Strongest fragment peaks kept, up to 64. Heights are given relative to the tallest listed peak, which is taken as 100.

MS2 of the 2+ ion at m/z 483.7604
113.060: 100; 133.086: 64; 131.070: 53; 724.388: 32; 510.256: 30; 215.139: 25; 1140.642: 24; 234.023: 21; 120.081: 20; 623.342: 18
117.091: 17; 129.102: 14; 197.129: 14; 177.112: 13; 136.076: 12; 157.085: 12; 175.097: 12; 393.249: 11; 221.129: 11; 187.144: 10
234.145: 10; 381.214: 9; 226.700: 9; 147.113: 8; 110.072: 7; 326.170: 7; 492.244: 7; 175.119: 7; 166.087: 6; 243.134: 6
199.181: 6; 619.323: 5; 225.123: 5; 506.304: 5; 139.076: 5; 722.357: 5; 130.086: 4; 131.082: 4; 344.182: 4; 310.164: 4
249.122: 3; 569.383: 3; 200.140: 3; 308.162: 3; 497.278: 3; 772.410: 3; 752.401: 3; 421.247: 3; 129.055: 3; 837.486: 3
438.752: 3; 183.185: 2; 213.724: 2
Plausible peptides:
  ELTIEFSK 99%
Modifications: none
Calculated monoisotopic mass: 965.5070 Da
Explained intensity: 30%
Bonds covered: 6 of 7
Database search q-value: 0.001
Protein: Eukaryotic translation initiation factor 4 gamma 3 (EIF4G3, O43432)
Species: Homo sapiens
Fragment annotation: 120.081 [F immonium] | 129.102 [y1-H2O] | 130.086 [y1-NH3] | 147.113 [y1] | 215.139 [a2] | 225.123 [b2-H2O] | 234.145 [y2] | 243.134 [b2] | 326.170 [b3-H2O] | 344.182 [b3] | 381.214 [y3] | 492.244 [y4-H2O] | 510.256 [y4] | 623.342 [y5] | 724.388 [y6]

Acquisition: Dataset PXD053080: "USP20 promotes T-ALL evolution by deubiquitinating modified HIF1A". The biological material was derived from Homo sapiens. Recorded for this sample: material: cell lysate immunoprecipitate; genotype: USP20-Flag overexpression; treatment: control IgG pull-down. The digest was prepared with trypsin. MS instrument: Orbitrap Exploris 480. Charge deconvolution was applied to those fragments whose charge was readable.